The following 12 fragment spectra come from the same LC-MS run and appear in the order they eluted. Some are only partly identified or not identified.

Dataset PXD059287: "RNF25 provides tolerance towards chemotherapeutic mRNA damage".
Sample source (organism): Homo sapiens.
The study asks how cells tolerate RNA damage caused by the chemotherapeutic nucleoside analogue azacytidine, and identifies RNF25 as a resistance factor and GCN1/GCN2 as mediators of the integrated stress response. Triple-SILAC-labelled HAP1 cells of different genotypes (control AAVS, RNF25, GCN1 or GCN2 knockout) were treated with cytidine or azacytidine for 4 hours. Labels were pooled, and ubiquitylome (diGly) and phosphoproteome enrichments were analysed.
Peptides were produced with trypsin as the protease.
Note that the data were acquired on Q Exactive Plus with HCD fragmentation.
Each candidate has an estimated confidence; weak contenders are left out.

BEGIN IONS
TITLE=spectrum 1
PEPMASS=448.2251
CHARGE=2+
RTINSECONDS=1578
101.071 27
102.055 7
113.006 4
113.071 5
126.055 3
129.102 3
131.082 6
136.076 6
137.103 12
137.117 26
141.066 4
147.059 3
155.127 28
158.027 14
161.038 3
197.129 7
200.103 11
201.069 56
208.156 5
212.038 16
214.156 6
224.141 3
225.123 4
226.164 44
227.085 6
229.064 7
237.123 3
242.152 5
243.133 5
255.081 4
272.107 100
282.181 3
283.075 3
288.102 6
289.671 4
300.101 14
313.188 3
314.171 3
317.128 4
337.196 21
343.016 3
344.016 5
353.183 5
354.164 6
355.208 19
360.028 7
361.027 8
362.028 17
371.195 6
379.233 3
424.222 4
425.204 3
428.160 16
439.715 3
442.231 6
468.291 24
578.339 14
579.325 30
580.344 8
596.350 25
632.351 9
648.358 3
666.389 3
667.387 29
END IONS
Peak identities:
* 155.127 = y1
* 226.164 = y2
* 355.208 = y3
* 468.291 = y4
* 596.350 = y5
* 667.387 = y6
* 300.101 = b2
* 428.160 = b3
* 137.117 = y1-H2O
* 337.196 = y3-H2O
* 578.339 = y5-H2O
* 579.325 = y5-NH3
* 289.671 = y5-H2O^2
* 201.069 = a1
* 272.107 = a2
* 439.715 = precursor-NH3^2
* 200.103 = internal AQ
* 214.156 = internal QI-CO
* 225.123 = internal IE-H2O
* 242.152 = internal QI
* 243.133 = internal IE
* 313.188 = internal AQI
* 314.171 = internal IEA
* 353.183 = internal QIE-H2O
* 371.195 = internal QIE
* 442.231 = internal AQIE
* 101.071 = Q immonium
* 102.055 = E immonium
Candidate peptides:
- C[+125.0477]AQIEAK[+8.0142] | 90%

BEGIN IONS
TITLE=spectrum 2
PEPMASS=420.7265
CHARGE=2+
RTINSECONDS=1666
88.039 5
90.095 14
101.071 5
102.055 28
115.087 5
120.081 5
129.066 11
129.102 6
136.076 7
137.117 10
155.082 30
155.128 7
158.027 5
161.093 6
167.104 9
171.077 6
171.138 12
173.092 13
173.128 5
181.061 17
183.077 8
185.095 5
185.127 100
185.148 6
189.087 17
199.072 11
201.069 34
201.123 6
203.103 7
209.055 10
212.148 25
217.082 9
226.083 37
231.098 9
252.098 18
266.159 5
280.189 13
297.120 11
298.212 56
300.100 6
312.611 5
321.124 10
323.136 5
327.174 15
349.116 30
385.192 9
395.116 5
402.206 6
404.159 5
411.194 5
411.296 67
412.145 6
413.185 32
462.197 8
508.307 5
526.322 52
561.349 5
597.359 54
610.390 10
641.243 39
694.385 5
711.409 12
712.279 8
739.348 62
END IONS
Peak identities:
* 185.127 = y1
* 298.212 = y2
* 411.296 = y3
* 526.322 = y4
* 597.359 = y5
* 711.409 = y6
* 508.307 = y4-H2O
* 226.083 = b2-H2O
* 297.120 = b3-H2O
* 412.145 = b4-H2O
* 102.055 = a1
* 88.039 = D immonium
Candidate peptides:
- ENADIIR[+10.0083] | 99%

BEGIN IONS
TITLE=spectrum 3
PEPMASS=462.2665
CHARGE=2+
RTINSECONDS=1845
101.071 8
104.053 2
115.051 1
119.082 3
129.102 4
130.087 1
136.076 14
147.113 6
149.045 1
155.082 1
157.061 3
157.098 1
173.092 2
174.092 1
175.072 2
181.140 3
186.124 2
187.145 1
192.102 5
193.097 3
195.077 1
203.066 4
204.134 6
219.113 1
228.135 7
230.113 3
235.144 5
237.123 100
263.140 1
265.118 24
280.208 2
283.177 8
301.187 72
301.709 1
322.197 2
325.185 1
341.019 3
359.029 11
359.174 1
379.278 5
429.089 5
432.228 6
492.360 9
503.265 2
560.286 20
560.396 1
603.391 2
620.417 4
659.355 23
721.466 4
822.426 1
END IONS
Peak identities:
* 181.140 = y1
* 280.208 = y2
* 379.278 = y3
* 492.360 = y4
* 620.417 = y5
* 721.466 = y6
* 203.066 = b2
* 603.391 = y5-NH3
* 175.072 = a2
* 101.071 = Q immonium
Candidate peptides:
- SDTQLVVR[+6.0201] | 90%

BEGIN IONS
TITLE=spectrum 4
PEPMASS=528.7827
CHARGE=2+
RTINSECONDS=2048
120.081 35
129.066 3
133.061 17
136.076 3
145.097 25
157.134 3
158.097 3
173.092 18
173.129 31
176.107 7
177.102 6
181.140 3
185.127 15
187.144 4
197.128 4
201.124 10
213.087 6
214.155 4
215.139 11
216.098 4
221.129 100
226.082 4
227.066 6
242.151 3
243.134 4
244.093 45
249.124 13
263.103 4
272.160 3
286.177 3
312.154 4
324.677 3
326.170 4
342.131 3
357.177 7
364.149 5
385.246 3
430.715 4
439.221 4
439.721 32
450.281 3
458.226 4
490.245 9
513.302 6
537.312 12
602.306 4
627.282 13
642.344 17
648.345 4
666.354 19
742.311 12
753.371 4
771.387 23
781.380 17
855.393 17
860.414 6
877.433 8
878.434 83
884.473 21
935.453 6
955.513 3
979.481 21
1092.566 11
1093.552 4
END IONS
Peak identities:
* 185.127 = y1
* 272.160 = y2
* 385.246 = y3
* 513.302 = y4
* 642.344 = y5
* 771.387 = y6
* 884.473 = y7
* 955.513 = y8
* 173.092 = b2
* 286.177 = b3
* 753.371 = y6-H2O
* 145.097 = a2
* 458.226 = internal EQLS
Candidate peptides:
- TALEEQLSR[+10.0083] | 99%

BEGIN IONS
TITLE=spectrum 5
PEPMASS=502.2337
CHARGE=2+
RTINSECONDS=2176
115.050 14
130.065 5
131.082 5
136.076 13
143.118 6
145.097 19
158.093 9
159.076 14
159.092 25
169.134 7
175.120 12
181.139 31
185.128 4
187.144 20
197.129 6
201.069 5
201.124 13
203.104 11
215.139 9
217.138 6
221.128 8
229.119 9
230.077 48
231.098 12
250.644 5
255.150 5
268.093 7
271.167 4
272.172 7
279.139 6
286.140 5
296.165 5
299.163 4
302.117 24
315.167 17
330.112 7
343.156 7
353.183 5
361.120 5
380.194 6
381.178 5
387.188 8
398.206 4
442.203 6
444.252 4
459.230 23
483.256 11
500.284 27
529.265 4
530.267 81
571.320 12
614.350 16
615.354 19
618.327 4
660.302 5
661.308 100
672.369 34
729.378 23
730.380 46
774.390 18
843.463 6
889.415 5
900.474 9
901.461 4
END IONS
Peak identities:
* 181.139 = y1
* 296.165 = y2
* 459.230 = y3
* 530.267 = y4
* 661.308 = y5
* 774.390 = y6
* 889.415 = y7
* 115.050 = b2
* 230.077 = b3
* 279.139 = y2-NH3
* 442.203 = y3-NH3
* 286.140 = internal GDL
* 136.076 = Y immonium
Candidate peptides:
- GGDLMAYDR[+6.0201] | 99%

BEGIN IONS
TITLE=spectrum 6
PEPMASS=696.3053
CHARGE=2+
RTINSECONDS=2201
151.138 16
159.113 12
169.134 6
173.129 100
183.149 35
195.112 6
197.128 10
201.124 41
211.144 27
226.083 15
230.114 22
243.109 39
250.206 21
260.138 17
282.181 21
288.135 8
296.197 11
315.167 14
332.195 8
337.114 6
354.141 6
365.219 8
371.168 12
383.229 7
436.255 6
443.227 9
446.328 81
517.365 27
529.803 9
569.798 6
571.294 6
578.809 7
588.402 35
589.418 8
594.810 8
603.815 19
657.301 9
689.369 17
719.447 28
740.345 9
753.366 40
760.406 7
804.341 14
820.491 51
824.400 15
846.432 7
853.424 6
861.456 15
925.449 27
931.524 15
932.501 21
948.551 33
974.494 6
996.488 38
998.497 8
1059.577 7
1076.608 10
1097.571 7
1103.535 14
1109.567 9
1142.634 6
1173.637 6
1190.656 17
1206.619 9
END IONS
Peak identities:
* 657.301 = y5
* 804.341 = y6
* 740.345 = y6-CH4SO
* 853.424 = y7-CH4SO
Candidate peptides:
- GSTDNLM[+15.9949]DDIER[+10.0083] | 40%

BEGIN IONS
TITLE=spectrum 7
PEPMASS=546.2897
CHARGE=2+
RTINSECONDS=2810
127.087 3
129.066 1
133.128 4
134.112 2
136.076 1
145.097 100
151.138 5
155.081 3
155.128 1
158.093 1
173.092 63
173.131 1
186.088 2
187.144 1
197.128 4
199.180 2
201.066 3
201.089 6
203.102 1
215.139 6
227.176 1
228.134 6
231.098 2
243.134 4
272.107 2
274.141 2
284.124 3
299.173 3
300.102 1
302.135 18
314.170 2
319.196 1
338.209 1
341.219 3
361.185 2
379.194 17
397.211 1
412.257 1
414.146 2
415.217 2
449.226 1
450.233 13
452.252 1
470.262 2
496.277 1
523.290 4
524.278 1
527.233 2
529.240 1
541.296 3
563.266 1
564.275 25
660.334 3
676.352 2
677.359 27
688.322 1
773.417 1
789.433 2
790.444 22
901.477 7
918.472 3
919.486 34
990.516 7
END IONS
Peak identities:
* 151.138 = y1
* 379.194 = y2
* 450.233 = y3
* 564.275 = y4
* 677.359 = y5
* 790.444 = y6
* 919.486 = y7
* 990.516 = y8
* 173.092 = b2
* 302.135 = b3
* 415.217 = b4
* 133.128 = y1-H2O
* 134.112 = y1-NH3
* 361.185 = y2-H2O
* 660.334 = y5-NH3
* 773.417 = y6-NH3
* 901.477 = y7-H2O
* 155.081 = b2-H2O
* 284.124 = b3-H2O
* 397.211 = b4-H2O
* 145.097 = a2
* 274.141 = a3
* 158.093 = internal NA-CO
* 186.088 = internal NA
* 199.180 = internal LL-CO
* 201.089 = internal AE
* 215.139 = internal EL-CO
* 227.176 = internal LL
* 228.134 = internal LN
* 243.134 = internal EL
* 272.107 = internal AC[+125.0477]-CO
* 299.173 = internal LNA
* 300.102 = internal AC[+125.0477]
* 314.170 = internal AEL
* 341.219 = internal LLN
* 412.257 = internal LLNA
* 414.146 = internal NAC[+125.0477]
* 470.262 = internal ELLN
* 527.233 = internal LNAC[+125.0477]
Candidate peptides:
- TAELLNAC[+125.0477]K[+4.0251] | 90%

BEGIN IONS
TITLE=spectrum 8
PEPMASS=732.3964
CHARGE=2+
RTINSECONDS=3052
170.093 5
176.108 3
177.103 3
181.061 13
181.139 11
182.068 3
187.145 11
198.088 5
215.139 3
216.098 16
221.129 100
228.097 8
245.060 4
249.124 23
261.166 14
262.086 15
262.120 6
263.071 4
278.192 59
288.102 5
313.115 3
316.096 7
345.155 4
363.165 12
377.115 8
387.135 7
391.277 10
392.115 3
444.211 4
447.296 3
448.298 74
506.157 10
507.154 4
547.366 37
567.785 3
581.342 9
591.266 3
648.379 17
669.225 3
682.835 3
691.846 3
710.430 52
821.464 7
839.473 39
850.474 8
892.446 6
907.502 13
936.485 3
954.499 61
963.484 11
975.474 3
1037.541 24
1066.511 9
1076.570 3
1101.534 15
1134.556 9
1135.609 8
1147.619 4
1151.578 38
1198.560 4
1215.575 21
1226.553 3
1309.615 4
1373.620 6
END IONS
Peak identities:
* 581.342 = y5
* 850.474 = y8
* 907.502 = y9
* 1135.609 = y11
* 216.098 = b2
* 444.211 = b4
* 198.088 = b2-H2O
* 963.484 = b10-NH3
Candidate peptides:
- TNLDLGPTAPSLEK[+8.0142] | 55%

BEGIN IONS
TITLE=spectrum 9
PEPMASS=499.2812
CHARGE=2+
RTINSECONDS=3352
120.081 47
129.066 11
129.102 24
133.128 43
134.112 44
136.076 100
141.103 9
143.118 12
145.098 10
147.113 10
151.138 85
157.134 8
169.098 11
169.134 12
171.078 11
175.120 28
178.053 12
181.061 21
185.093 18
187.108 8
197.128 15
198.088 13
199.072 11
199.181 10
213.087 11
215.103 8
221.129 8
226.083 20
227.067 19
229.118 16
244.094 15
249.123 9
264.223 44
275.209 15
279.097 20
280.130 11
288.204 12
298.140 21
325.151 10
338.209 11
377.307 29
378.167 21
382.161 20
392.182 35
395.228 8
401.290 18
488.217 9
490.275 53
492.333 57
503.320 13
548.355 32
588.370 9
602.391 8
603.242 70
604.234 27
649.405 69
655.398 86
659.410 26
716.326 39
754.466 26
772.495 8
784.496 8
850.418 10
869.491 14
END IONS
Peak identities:
* 151.138 = y1
* 264.223 = y2
* 377.307 = y3
* 492.333 = y4
* 655.398 = y5
* 754.466 = y6
* 869.491 = y7
* 244.094 = b2
* 133.128 = y1-H2O
* 134.112 = y1-NH3
* 226.083 = b2-H2O
* 227.067 = b2-NH3
* 325.151 = b3-H2O
* 488.217 = b4-H2O
* 603.242 = b5-H2O
* 716.326 = b6-H2O
* 490.275 = precursor-H2O^2
* 187.108 = internal DV-CO
* 215.103 = internal DV
* 229.118 = internal DL
* 279.097 = internal YD
* 378.167 = internal DVY
* 392.182 = internal YDL
* 136.076 = Y immonium
Candidate peptides:
- QDVYDLLK[+4.0251] | 99%

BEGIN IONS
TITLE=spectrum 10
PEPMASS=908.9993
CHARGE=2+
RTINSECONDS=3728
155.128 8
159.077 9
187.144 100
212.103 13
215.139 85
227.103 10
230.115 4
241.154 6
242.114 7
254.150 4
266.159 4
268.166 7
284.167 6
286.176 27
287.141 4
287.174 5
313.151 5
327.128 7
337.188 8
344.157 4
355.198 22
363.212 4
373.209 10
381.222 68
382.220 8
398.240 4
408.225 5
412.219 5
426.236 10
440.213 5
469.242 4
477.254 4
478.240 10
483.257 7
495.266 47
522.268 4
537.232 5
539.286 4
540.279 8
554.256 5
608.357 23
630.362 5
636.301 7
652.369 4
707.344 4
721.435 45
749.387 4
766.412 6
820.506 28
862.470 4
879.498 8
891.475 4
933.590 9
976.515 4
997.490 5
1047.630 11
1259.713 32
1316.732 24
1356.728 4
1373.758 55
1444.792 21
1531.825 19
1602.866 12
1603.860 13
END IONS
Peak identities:
* 155.128 = y1
* 284.167 = y2
* 381.222 = y3
* 495.266 = y4
* 608.357 = y5
* 721.435 = y6
* 820.506 = y7
* 933.590 = y8
* 1047.630 = y9
* 1259.713 = y11
* 630.362 = y11^2
* 1316.732 = y12
* 1373.758 = y13
* 1444.792 = y14
* 1531.825 = y15
* 766.412 = y15^2
* 1602.866 = y16
* 215.139 = b2
* 286.176 = b3
* 373.209 = b4
* 997.490 = b11
* 266.159 = y2-H2O
* 363.212 = y3-H2O
* 477.254 = y4-H2O
* 478.240 = y4-NH3
* 1356.728 = y13-NH3
* 268.166 = b3-H2O
* 355.198 = b4-H2O
* 426.236 = b5-H2O
* 483.257 = b6-H2O
* 540.279 = b7-H2O
* 187.144 = a2
* 159.077 = internal AS
* 212.103 = internal NP
* 227.103 = internal PE
* 230.115 = internal ASA
* 327.128 = internal PDN
* 440.213 = internal PDNL
* 539.286 = internal PDNLV
* 652.369 = internal PDNLVL
* 1603.860 = y16 M+1
Candidate peptides:
- TLASAGGPDNLVLLNPEK[+8.0142] | 99%

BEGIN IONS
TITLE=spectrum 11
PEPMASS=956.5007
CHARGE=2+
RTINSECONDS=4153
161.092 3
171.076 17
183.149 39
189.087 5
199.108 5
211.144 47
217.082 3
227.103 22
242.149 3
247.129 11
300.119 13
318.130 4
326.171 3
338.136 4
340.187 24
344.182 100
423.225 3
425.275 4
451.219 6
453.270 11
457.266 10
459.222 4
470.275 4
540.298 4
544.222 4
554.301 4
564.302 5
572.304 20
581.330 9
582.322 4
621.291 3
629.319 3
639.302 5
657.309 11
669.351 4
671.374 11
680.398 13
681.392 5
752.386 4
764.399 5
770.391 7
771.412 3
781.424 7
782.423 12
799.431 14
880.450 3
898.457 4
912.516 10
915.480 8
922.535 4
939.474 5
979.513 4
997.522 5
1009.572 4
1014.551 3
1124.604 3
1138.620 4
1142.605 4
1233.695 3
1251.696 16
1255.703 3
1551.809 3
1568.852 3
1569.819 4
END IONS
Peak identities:
* 247.129 = y2
* 344.182 = y3
* 457.266 = y4
* 915.480 = y7
* 1014.551 = y8
* 1142.605 = y9
* 1255.703 = y10
* 189.087 = b2
* 318.130 = b3
* 544.222 = b5
* 657.309 = b6
* 770.391 = b7
* 898.457 = b8
* 997.522 = b9
* 326.171 = y3-H2O
* 1124.604 = y9-H2O
* 171.076 = b2-H2O
* 300.119 = b3-H2O
* 639.302 = b6-H2O
* 752.386 = b7-H2O
* 880.450 = b8-H2O
* 979.513 = b9-H2O
* 161.092 = a2
* 629.319 = a6
* 183.149 = internal LP-CO
* 199.108 = internal EP-CO
* 211.144 = internal LP
* 217.082 = internal SE
* 227.103 = internal EP
* 242.149 = internal IQ
* 340.187 = internal PEL
* 453.270 = internal PELI
* 459.222 = internal K[+114.0429]SE
* 470.275 = internal QVK[+114.0429]
* 572.304 = internal K[+114.0429]SEL
* 581.330 = internal PELIQ
* 680.398 = internal PELIQV
Candidate peptides:
- STEPELIQVK[+114.0429]SELPLD | 99%

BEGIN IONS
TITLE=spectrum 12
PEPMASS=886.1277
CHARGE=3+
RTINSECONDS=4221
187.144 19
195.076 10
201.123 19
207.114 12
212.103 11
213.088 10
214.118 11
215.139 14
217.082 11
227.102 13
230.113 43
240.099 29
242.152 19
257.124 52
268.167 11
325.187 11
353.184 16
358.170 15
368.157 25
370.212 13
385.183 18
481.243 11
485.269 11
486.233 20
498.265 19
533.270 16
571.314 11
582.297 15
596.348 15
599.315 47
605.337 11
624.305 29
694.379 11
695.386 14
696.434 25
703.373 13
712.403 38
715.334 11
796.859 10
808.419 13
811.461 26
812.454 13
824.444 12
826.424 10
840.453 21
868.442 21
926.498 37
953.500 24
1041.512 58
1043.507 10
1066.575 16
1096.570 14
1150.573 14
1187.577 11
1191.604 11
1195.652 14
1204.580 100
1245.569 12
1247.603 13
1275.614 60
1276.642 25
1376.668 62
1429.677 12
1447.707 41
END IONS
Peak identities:
* 696.434 = y6
* 811.461 = y7
* 926.498 = y8
* 1041.512 = y9
* 1204.580 = y10
* 1275.614 = y11
* 1376.668 = y12
* 1447.707 = y13
* 230.113 = b2
* 358.170 = b3
* 486.233 = b4
* 599.315 = b5
* 712.403 = b6
* 840.453 = b7
* 1096.570 = b9
* 1429.677 = y13-H2O
* 212.103 = b2-H2O
* 213.088 = b2-NH3
* 582.297 = b5-NH3
* 694.379 = b6-H2O
* 201.123 = internal SL
* 217.082 = internal DT
* 242.152 = internal QL
* 257.124 = internal QQ
* 385.183 = internal QQQ
* 498.265 = internal QQQL
Candidate peptides:
- TQQQLLQQQLATAYDDDTTSLLR[+6.0201] | 99%